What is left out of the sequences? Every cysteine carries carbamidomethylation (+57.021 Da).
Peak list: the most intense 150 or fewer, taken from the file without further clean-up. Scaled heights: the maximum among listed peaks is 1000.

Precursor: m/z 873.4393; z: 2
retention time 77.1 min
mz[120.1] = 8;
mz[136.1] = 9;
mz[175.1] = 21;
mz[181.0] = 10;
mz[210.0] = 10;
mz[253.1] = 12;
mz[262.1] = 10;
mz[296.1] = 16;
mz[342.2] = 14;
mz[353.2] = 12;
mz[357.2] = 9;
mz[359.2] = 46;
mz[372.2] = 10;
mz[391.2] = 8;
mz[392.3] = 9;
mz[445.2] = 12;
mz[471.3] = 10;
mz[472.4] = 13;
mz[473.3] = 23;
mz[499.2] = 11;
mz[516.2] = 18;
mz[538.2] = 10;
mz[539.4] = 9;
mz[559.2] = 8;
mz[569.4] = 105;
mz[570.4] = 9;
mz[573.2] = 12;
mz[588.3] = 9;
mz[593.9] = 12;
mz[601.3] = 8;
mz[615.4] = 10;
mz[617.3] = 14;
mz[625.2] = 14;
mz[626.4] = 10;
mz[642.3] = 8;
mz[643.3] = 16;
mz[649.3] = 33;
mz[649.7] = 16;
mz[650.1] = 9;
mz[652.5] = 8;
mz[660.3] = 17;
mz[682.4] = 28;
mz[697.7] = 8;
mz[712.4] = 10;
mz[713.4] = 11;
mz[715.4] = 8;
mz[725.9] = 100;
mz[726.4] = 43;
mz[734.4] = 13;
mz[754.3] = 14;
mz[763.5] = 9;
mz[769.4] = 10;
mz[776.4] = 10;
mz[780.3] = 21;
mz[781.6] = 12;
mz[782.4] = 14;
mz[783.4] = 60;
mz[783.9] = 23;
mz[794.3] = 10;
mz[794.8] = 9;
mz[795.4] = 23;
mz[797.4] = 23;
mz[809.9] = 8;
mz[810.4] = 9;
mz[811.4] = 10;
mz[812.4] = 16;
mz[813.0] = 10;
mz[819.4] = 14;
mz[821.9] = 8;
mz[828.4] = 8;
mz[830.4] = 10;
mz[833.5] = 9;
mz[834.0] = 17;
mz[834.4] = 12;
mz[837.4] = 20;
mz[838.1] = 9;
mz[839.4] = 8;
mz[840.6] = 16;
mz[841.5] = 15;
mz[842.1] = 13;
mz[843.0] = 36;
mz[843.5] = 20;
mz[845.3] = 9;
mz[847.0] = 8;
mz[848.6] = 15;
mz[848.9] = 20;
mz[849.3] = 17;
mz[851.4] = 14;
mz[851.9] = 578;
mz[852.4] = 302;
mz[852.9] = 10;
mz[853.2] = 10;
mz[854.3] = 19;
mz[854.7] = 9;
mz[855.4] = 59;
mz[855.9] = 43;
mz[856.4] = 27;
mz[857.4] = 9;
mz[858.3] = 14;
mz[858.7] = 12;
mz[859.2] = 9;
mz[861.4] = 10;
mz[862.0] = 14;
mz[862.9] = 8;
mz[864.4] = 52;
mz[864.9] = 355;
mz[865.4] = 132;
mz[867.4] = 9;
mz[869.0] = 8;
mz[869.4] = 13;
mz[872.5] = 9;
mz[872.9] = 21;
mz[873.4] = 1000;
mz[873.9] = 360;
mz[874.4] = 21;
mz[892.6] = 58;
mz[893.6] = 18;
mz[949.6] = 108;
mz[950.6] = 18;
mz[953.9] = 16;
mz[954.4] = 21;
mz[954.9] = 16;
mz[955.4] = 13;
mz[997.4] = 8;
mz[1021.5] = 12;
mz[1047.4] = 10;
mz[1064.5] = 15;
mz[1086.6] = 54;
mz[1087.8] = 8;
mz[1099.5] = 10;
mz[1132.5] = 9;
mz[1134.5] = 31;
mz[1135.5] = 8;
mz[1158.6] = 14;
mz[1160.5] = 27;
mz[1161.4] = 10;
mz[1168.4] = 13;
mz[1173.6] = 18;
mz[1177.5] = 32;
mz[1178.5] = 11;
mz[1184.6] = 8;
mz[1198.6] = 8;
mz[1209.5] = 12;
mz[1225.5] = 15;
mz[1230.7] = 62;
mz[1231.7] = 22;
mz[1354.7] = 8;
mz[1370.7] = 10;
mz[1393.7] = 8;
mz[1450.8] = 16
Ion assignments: 175.1: y1 +R, 359.2: y3 +PS, 472.4: y4 +L, 569.4: y5 +P, 682.4: y6 +L, 795.4: y7 +L, 892.6: y8 +P, 949.6: y9 +G, 1086.6: y10 +H, 1173.6: y11 +S, 1230.7: y12 +G, 1450.8: y14 +GY, 725.9: y14++, 783.4: y15++ +D, 296.1: b2 +(carb)-HD, 353.2: b3 +G, 516.2: b4 +Y, 573.2: b5 +G, 660.3: b6 +S, 797.4: b7 +H, 854.3: b8 +G, 1064.5: b10 +PL, 1177.5: b11 +L, 342.2: y3-NH3, 864.4: precursor-H2O++, 570.4: y5 iso1, 893.6: y8 iso1, 950.6: y9 iso1, 1087.8: y10 iso1, 1178.5: b11 iso1, 1231.7: y12 iso1
Peptide call: (carb)-HDGYGSHGPLLPLPSR [90%]
Chemical formula: C77H116N24O23
Calculated mass: 1744.8645 Da
Matched intensity: 19%
Bond coverage: 14 of 15
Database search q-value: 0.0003
Protein: Heterogeneous nuclear ribonucleoprotein L-like (HNRNPLL, Q8WVV9)
Organism: Homo sapiens
Neutral mass: 1744.864 Da
Residues the ladder does not order: P14-S15

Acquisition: Sampled organism(s): Homo sapiens. The proteins had been digested by trypsin. The measurements used Orbitrap Fusion Lumos as the mass spectrometer and HCD for fragmentation. Fragment m/z values are accurate only to about 0.5.